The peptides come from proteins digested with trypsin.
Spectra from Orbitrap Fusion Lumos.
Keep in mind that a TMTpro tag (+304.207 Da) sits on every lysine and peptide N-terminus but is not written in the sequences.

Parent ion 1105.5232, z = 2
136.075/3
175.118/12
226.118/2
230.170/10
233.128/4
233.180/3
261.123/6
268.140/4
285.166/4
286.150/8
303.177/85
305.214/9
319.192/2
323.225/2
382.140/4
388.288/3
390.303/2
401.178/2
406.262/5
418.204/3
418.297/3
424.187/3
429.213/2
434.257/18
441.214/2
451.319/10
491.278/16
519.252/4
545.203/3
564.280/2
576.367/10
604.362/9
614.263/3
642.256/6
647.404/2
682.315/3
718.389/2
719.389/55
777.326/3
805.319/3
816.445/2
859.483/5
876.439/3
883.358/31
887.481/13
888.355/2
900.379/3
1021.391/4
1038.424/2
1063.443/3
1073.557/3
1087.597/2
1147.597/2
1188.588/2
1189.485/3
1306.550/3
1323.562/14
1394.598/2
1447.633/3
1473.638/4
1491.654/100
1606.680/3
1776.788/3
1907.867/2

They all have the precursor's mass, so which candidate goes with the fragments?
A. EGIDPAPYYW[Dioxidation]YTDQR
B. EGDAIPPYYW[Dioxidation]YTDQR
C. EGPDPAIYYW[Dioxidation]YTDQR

A, EGIDPAPYYW[Dioxidation]YTDQR.

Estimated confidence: very likely, 90%
Annotation:
y11 1491.654
y2 303.177
b4 719.389
y6-NH3 883.358
b1 434.257
b2 491.278
y9 1323.562
b6 887.481
y1 175.118
a3 576.367
intact tag 305.214
b3 604.362
y2-NH3 286.150
int(PYYW[Dioxidation]) 642.256
int(PY) 261.123
a6 859.483
a1 406.262
int(PY-CO) 233.128
y4 519.252
y11-H2O 1473.638
y2-H2O 285.166
int(YW[Dioxidation]) 382.140
y7 1063.443
immonium Y 136.075
y5 682.315
y14 1776.788
y6 900.379
int(PYY) 424.187
int(PYYW[Dioxidation]Y) 805.319
y12 1606.680
y3 418.204
int(YYW[Dioxidation]) 545.203
b5 816.445
b13 1907.867
y3-NH3 401.178
b8 1147.597
y10 1394.598
int(PAPY) 429.213